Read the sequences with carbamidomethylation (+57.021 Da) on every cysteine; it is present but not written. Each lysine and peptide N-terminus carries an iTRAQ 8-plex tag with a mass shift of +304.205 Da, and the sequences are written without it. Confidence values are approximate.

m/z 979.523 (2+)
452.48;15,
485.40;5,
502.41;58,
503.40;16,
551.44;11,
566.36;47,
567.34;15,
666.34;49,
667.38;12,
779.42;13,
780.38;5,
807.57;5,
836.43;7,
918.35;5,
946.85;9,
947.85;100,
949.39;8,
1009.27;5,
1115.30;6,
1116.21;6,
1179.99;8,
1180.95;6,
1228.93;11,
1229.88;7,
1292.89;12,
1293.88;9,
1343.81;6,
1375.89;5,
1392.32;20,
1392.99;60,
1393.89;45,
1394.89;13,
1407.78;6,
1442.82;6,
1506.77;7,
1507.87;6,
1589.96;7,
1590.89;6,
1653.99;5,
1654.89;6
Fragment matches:
452.48: b1+
551.44: b2+
566.36: y4+
567.34: y4+ M+1
666.34: b3+
667.38: b3+ M+1
779.42: b4+
780.38: b4+ M+1
836.43: b5+
949.39: b6+
1292.89: y11+
1293.88: y11+ M+1
1375.89: b10-NH3+
1392.99: b10+
1393.89: b10+ M+1
1407.78: y12+
1506.77: y13+
1507.87: y13+ M+1
Suggested sequence: FVDIGINLTDPM[+15.9949]FR (0.99)
Mods: oxidation on M12; Calculated monoisotopic mass: 1957.0286 Da; Order not shown by the fragments: N7-D10, P11-R14

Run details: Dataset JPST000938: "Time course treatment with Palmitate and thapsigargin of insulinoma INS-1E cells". Sample origin: Rattus rattus. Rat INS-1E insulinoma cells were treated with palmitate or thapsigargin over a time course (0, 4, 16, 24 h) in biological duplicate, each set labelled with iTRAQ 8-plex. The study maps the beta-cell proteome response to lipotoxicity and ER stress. Sample conditions: material: INS-1E insulinoma cells; strain: INS-1E. Proteolysis: trypsin. Fragmentation: CID; instrument: LTQ Orbitrap Velos. MS2 resolution: low (0.5 m/z tolerance).